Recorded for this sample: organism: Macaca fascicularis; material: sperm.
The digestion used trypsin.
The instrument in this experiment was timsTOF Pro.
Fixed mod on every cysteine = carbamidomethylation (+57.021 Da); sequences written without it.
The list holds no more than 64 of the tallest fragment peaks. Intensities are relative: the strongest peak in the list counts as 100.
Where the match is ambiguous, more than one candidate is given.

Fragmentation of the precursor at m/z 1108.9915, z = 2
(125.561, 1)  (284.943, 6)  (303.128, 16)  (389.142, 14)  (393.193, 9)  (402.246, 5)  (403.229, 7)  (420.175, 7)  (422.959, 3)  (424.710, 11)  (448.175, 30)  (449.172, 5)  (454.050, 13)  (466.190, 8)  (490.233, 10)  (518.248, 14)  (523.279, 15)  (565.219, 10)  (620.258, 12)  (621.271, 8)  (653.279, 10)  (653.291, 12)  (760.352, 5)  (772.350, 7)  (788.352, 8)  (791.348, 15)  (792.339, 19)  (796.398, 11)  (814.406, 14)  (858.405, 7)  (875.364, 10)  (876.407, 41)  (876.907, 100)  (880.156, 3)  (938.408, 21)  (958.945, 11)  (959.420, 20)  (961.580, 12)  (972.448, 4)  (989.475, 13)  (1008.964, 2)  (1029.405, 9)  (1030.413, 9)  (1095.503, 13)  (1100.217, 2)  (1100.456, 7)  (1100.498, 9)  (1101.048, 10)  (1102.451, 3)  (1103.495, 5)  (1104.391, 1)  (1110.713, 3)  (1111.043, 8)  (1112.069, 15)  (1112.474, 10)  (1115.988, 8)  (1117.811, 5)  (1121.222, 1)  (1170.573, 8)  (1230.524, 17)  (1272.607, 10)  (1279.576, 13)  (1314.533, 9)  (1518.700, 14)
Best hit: SNTYPGPASLQYFSGEDLDR (0.80)
Fragment ions:
(125.561, 1) [?]  (284.943, 6) [?]  (303.128, 16) [b3+]  (389.142, 14) [?]  (393.193, 9) [?]  (402.246, 5) [?]  (403.229, 7) [y3+]  (420.175, 7) [?]  (422.959, 3) [?]  (424.710, 11) [?]  (448.175, 30) [b4-H2O+]  (449.172, 5) [b4-NH3+]  (454.050, 13) [?]  (466.190, 8) [b4+]  (490.233, 10) [?]  (518.248, 14) [y4+]  (523.279, 15) [internal PGPASL]  (565.219, 10) [?]  (620.258, 12) [b6+]  (621.271, 8) [?]  (653.279, 10) [?]  (653.291, 12) [?]  (760.352, 5) [a8+]  (772.350, 7) [?]  (788.352, 8) [b8+]  (791.348, 15) [y7+]  (792.339, 19) [?]  (796.398, 11) [?]  (814.406, 14) [?]  (858.405, 7) [?]  (875.364, 10) [?]  (876.407, 41) [y16++]  (876.907, 100) [?]  (880.156, 3) [?]  (938.408, 21) [y8+]  (958.945, 11) [?]  (959.420, 20) [?]  (961.580, 12) [?]  (972.448, 4) [?]  (989.475, 13) [?]  (1008.964, 2) [?]  (1029.405, 9) [?]  (1030.413, 9) [?]  (1095.503, 13) [?]  (1100.217, 2) [?]  (1100.456, 7) [?]  (1100.498, 9) [prec-NH3++]  (1101.048, 10) [?]  (1102.451, 3) [?]  (1103.495, 5) [?]  (1104.391, 1) [?]  (1110.713, 3) [?]  (1111.043, 8) [?]  (1112.069, 15) [?]  (1112.474, 10) [?]  (1115.988, 8) [?]  (1117.811, 5) [?]  (1121.222, 1) [?]  (1170.573, 8) [?]  (1230.524, 17) [?]  (1272.607, 10) [?]  (1279.576, 13) [b12+]  (1314.533, 9) [?]  (1518.700, 14) [?]